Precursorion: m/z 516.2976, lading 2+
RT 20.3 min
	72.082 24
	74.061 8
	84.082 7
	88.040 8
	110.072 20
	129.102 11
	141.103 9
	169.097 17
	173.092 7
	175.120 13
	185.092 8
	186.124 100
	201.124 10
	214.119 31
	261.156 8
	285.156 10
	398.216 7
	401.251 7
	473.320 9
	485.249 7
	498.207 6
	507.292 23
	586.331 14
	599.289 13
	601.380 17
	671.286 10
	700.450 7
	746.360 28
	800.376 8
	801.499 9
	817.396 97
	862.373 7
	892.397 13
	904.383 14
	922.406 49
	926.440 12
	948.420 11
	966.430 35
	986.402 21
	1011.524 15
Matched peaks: 72.082 -> V immonium, 507.292 -> parent-H2O++, 601.380 -> y5, 175.120 -> y1, 801.499 -> y7, 473.320 -> y4, 74.061 -> T immonium, 84.082 -> K-NH3 immonium, 401.251 -> y7++, 700.450 -> y6
ID: ETTVQKVAR
Match confidence: 0.90
Theoretical neutral mass: 1030.5771 Da | Precursor error: +3.4 ppm | Intensity explained: 17% | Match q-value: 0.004 | Source protein: U4/U6.U5 tri-snRNP-associated protein 1 (SART1, O43290) | Taxon: Homo sapiens
Probable second peptide in the scan: NVAFNSHNK (2+), giving 214.119 -> b2, 261.156 -> y2, 285.156 -> b3, 398.216 -> y3, 485.249 -> y4, 599.289 -> y5, 746.360 -> y6, 817.396 -> y7

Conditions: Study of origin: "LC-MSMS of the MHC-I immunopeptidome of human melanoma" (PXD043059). The sample comes from Homo sapiens. Sample details: extract: MHC class I immunoprecipitated peptides. The peptides were not produced by a protease digestion step. MS used: orbitrap.